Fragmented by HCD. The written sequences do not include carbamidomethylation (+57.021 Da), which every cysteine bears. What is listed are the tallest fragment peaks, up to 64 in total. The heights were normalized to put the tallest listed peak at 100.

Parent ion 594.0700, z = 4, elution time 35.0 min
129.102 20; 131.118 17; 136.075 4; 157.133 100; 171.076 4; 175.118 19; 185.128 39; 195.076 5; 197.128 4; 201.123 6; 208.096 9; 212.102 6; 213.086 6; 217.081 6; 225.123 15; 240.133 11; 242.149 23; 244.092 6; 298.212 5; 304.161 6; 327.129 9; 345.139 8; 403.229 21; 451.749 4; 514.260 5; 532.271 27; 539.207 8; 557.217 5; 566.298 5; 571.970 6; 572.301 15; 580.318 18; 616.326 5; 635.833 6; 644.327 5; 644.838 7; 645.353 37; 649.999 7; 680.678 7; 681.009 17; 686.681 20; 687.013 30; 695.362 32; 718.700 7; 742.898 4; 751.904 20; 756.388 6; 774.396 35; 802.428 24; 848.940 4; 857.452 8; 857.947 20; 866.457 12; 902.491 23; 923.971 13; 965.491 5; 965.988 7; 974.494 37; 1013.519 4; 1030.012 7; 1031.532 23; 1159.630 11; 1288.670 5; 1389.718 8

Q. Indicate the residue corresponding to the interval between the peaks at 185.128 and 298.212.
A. Delta = 113.084; match: leucine or isoleucine (L/I) (residue mass 113.084).

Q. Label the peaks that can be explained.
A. 175.12 [y1 +R], 304.16 [y2 +E], 403.23 [y3 +V], 532.27 [y4 +E], 645.35 [y5 +I], 774.40 [y6 +E], 902.49 [y7 +K], 451.75 [y7²⁺], 1031.53 [y8 +E], 1159.63 [y9 +K], 580.32 [y9²⁺], 1288.67 [y10 +E], 644.84 [y10²⁺], 1389.72 [y11 +T], 695.36 [y11²⁺], 751.90 [y12²⁺ +L], 802.43 [y13²⁺ +T], 866.46 [y14²⁺ +Q], 923.97 [y15²⁺ +D], 974.49 [y16²⁺ +T], 650.00 [y16³⁺], 185.13 [b2 +AI], 298.21 [b3 +L], 514.26 [y4-H2O], 756.39 [y6-H2O], 1013.52 [y8-H2O], 635.83 [y10-H2O²⁺], 742.90 [y12-H2O²⁺], 857.45 [y14-H2O²⁺], 857.95 [y14-NH3²⁺], 965.49 [y16-H2O²⁺], 965.99 [y16-NH3²⁺], 1030.01 [y17-NH3²⁺], 157.13 [a2], 217.08 [internal TD], 242.15 [internal LQ], 244.09 [internal DQ], 327.13 [internal QTD-H2O], 345.14 [internal QTD]

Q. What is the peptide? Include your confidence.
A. AILQTDQTLTEKEKEIEVER (confidence 90%)

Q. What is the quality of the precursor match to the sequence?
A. Computed m/z 594.0681, giving +3.1 ppm error.

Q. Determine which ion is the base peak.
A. At m/z 157.133: a2, corresponding to the first 2 residues (AI), charge 1+, minus CO.